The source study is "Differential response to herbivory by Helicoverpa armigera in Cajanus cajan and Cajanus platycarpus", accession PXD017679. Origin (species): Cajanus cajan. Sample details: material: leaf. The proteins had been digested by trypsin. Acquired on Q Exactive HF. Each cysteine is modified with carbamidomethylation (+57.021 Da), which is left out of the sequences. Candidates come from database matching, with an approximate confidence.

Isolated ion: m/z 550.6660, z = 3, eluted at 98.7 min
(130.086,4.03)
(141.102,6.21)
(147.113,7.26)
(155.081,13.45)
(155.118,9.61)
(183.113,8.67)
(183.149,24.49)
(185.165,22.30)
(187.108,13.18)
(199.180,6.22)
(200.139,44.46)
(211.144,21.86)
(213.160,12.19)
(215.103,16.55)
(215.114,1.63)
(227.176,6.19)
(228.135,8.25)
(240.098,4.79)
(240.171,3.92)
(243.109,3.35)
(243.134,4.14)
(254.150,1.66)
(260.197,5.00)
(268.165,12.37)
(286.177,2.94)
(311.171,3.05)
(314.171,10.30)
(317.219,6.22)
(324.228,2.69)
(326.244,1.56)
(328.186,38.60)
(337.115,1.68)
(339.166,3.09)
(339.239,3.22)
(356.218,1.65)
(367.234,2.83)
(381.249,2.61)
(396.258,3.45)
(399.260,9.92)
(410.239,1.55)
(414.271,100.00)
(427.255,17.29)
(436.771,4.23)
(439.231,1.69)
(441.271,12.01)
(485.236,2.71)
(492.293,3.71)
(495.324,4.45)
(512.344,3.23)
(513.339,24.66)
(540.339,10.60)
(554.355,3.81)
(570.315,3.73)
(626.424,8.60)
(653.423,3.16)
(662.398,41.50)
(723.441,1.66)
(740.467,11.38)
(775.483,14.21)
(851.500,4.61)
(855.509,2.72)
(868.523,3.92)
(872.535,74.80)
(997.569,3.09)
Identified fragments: y1-NH3 130.086, y1 147.113, a2 185.165, b2 213.160, internal VPG 254.150, y2 260.197, internal PGI 268.165, internal VDV 314.171, y3 317.219, internal VLL 326.244, b3 328.186, internal LLE 356.218, internal IVPG 367.234, y4-H2O 396.258, a4 399.260, y4 414.271, b4 427.255, internal DVLL 441.271, internal LEQN 485.236, a5 512.344, y5 513.339, b5 540.339, y6 626.424, b6 653.423, y7-NH3 723.441, y7 740.467, y8-NH3 851.500, y8 868.523, y9 997.569
Leading candidate: IVDVLLEQNIVPGIK [0.99]
Modifications: none
Molecular formula: C76H132N18O22
Calculated mass: 1648.9764 Da
Mass error: -0.1 ppm
Matched intensity: 48%
Bond coverage: 13 of 14
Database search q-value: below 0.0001
Source protein: Fructose-bisphosphate aldolase (KK1_021898, A0A151TMM9)
Protein positions: 131-145
Precursor neutral mass: 1648.976 Da